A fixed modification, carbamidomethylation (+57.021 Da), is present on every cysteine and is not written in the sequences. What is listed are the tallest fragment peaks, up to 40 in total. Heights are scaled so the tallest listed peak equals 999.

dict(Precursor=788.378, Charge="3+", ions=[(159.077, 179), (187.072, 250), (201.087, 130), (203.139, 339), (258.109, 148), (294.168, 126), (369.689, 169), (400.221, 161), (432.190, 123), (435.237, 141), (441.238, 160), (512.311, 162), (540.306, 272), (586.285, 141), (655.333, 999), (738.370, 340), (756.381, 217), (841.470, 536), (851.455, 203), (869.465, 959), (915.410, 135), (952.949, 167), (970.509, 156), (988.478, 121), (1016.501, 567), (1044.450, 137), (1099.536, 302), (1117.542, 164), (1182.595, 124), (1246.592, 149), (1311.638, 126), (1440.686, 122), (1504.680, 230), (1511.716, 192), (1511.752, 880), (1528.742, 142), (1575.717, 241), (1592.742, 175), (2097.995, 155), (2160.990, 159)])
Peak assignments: [(159.08, "internal AD-CO"), (187.07, "internal AD"), (201.09, "internal EA"), (203.14, "y2+"), (258.11, "internal AAD"), (294.17, "b2+"), (369.69, "b6-H2O++"), (400.22, "internal EAKA"), (435.24, "b7++"), (441.24, "b3+"), (512.31, "a4+"), (540.31, "b4+"), (655.33, "b5+"), (738.37, "b6-H2O+"), (756.38, "b6+"), (841.47, "a7+"), (851.46, "b7-H2O+"), (869.47, "b7+"), (952.95, "y18-H2O++"), (1016.50, "b8+"), (1099.54, "b9-H2O+"), (1117.54, "b9+"), (1182.60, "b10-CH4SO+"), (1246.59, "b10+"), (1311.64, "b11-CH4SO+"), (1440.69, "b12-CH4SO+"), (1504.68, "b12+"), (1511.72, "b13-CH4SO+"), (1575.72, "b13+"), (2160.99, "b19+")]
Peptide call: RHFVDTIM[Oxidation]TEEEAKAEAADAL
Match probability: 99%
Modifications: oxidation on M8 | Formula: C100H159N27O37S | Theoretical neutral mass: 2362.1111 Da | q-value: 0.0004 | Protein match: Cytochrome c domain-containing protein (cyc-1, Q18853) | Location: 86-106 | Organism: Caenorhabditis elegans

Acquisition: Taxon: Caenorhabditis elegans. Sample conditions: strain: syp-4::ha(ie29); gfp::cosa-1(meIs8); genotype: HA-tagged SYP-4, GFP-tagged COSA-1; material: meiotic nuclei from germline; time: young adult (48 hours after L1); medium: peptone-enriched nematode growth medium with E. coli OP50; treatment: bait: anti-HA antibody (SYP-4::HA); extract: anti-HA immunoprecipitation, in-gel digestion. The enzyme used for digestion was chymotrypsin.